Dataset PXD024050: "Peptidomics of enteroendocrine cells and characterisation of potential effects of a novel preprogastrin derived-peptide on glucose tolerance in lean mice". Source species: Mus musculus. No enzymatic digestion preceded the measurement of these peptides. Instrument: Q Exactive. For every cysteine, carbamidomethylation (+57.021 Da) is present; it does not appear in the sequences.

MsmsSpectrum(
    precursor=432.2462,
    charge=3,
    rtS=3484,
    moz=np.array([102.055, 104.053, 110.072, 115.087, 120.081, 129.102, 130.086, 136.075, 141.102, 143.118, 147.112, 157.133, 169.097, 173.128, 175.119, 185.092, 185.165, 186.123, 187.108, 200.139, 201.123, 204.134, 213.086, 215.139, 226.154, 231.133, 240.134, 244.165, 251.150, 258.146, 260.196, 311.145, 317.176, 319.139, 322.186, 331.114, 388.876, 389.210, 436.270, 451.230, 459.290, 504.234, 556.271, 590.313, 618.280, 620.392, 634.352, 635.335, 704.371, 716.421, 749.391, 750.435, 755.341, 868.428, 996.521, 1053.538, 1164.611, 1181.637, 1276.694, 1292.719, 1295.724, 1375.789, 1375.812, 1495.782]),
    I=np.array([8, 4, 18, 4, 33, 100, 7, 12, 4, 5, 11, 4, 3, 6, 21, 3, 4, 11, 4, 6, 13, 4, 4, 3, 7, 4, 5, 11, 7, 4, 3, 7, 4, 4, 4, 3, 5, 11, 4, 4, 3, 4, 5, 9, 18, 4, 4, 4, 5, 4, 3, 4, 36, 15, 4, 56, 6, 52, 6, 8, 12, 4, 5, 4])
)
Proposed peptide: IKGKIHNDVDR (prob. 99%)
Modified residues: none
Chemical formula: C55H95N19O17
Calculated monoisotopic mass: 1293.7153 Da
Precursor mass error: +1.1 ppm
Intensity explained: 37%
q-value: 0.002
Protein match: Galectin-2 (Lgals2, Q9CQW5)
Protein positions: 20-30
Neutral mass: 1293.717 Da
Order not shown by the fragments: V9-D10
Fragment annotation: y_9 at 1053.538; y_10 at 1181.637; y_6 at 755.341; y_1 at 175.119; y_5 at 618.280; imm H at 110.072; y_7 at 868.428; y_3 at 389.210; y_10-17 at 1164.611; b_3-18^2 at 141.102; y_8 at 996.521; y_4 at 504.234